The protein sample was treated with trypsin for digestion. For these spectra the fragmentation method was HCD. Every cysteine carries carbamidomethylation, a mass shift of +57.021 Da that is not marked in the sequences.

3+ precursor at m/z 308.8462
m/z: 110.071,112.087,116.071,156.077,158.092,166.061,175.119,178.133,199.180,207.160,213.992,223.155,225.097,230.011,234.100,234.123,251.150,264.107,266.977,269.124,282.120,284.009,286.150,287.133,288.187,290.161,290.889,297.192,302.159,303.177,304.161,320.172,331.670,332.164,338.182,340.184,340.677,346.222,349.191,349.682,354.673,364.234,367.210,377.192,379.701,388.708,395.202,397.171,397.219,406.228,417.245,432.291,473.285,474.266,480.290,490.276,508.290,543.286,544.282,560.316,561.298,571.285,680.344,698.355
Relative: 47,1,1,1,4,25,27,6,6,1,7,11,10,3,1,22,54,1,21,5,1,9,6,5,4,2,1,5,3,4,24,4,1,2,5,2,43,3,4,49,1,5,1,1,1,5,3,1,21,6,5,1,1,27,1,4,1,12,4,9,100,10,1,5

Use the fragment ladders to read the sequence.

The precursor has m/z 308.8462 and charge 3+, which gives a neutral mass of 923.517 Da.

Series: y; read from: C-terminus; start: water plus a proton (19.018):
y1 175.119: +156.101 = R
y2 304.161: +129.042 = a gap consistent with E
y3 417.245: +113.084 = L/I
y4 474.266: +57.021 = G
y5 561.298: +87.032 = S
y6 698.355: +137.057 = H
Between the last y ion and the whole peptide (MH+): 226.17 = a gap consistent with L/I + L/I

Start at 1.007 (a proton) and follow the b series from the N-terminus:
b? 364.234: +363.227 = an open gap
b? 508.290: +144.056 = a gap that may be G + S (this step gives no order)
From the last b ion to the whole peptide (MH+ - H2O): 398.22 = an open gap

That gives <226.17>HSGL<129.042>R; these steps do not settle the rest. Mass does not tell L from I, so L stands for either.

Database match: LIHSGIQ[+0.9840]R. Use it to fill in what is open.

- LI: calculated 226.168, observed 226.17
- Q[+0.9840]: calculated 129.043, observed 129.042
The whole peptide comes to 923.519 Da, against 923.517 measured.

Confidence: 99%
What each peak is:
m/z 110.071: imm. H
m/z 112.087: imm. R-NH3
m/z 158.092: y1-NH3
m/z 175.119: y1
m/z 199.180: a2
m/z 223.155: int. IH-CO
m/z 225.097: int. HS
m/z 251.150: int. IH
m/z 264.107: int. HSG-H2O
m/z 282.120: int. HSG
m/z 286.150: y2-H2O
m/z 287.133: y2-NH3
m/z 304.161: y2
m/z 320.172: int. IHS-H2O
m/z 338.182: int. IHS
m/z 340.677: y6-H2O++
m/z 346.222: b3-H2O
m/z 349.682: y6++
m/z 364.234: b3
m/z 395.202: int. IHSG
m/z 397.219: y7-H2O++
m/z 406.228: y7++
m/z 417.245: y3
m/z 474.266: y4
m/z 480.290: a5
m/z 490.276: b5-H2O
m/z 508.290: b5
m/z 543.286: y5-H2O
m/z 561.298: y5
m/z 680.344: y6-H2O
m/z 698.355: y6